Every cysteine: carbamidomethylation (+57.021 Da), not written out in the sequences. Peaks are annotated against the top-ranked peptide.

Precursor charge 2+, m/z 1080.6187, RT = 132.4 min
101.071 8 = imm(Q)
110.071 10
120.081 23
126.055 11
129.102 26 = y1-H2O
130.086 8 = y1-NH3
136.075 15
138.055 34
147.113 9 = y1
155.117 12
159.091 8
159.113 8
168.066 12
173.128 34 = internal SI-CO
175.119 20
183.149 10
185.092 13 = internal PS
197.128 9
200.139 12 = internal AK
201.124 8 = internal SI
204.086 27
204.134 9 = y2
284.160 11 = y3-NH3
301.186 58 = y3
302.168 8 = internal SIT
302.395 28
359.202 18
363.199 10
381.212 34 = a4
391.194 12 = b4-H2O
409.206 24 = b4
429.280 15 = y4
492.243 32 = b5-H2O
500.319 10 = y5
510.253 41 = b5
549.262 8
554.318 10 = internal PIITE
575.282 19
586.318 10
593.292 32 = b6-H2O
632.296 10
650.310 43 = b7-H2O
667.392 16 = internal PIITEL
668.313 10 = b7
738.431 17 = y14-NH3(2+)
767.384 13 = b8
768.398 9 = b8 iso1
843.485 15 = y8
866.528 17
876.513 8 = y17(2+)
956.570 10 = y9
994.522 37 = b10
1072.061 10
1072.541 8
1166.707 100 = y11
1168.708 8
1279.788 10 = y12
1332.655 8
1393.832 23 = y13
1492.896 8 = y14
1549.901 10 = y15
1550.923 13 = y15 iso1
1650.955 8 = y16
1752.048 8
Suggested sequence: (pyro)-QPSITTGVNIPIITELAKPGK (99%)
Precursor mass error: +1.2 ppm
Precursor neutral mass: 2159.223 Da
Stretches of unproven order: Q1-I4, P11-I12, T14-L16

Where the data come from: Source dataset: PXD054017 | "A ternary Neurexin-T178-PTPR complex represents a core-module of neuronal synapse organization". The study's record names Mus musculus and Rattus norvegicus. Digestion protease: trypsin. Spectra were acquired by HCD fragmentation.